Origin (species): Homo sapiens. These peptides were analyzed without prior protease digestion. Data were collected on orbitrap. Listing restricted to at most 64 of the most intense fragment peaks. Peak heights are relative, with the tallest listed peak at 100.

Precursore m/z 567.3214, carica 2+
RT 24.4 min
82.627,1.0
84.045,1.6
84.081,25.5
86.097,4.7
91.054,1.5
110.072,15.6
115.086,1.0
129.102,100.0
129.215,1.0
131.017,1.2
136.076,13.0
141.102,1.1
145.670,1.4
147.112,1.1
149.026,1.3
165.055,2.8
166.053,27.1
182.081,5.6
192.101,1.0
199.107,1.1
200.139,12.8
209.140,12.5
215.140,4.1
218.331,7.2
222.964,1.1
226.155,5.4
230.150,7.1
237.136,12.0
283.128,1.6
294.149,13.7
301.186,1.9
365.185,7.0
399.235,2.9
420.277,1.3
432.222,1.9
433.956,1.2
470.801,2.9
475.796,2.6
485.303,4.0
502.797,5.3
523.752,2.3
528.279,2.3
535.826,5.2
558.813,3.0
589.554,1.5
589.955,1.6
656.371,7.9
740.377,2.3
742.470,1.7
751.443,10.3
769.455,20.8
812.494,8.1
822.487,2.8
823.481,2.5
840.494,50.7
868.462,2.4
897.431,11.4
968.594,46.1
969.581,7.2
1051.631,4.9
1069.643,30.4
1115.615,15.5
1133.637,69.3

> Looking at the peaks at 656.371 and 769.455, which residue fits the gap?
Gap: 113.084 | Match: leucine or isoleucine (L/I) | Residue mass: 113.084

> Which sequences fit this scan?
EIREKLAKM(+15.99) (0.99)

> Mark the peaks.
1133.637 = precursor, 840.494 = b7, 968.594 = b8, 166.053 = y1, 84.081 = immonium K-NH3, 769.455 = b6, 294.149 = y2, 751.443 = b6-H2O, 812.494 = a7, 656.371 = b5, 230.150 = y2-CH4SO, 365.185 = y3, 502.797 = y8 2+, 86.097 = immonium L/I, 215.140 = a2, 558.813 = precursor-NH3 2+, 470.801 = y8-CH4SO 2+, 399.235 = b3, 822.487 = b7-H2O, 475.796 = b8-H2O 2+, 528.279 = b4, 301.186 = y3-CH4SO, 84.045 = immonium E-H2O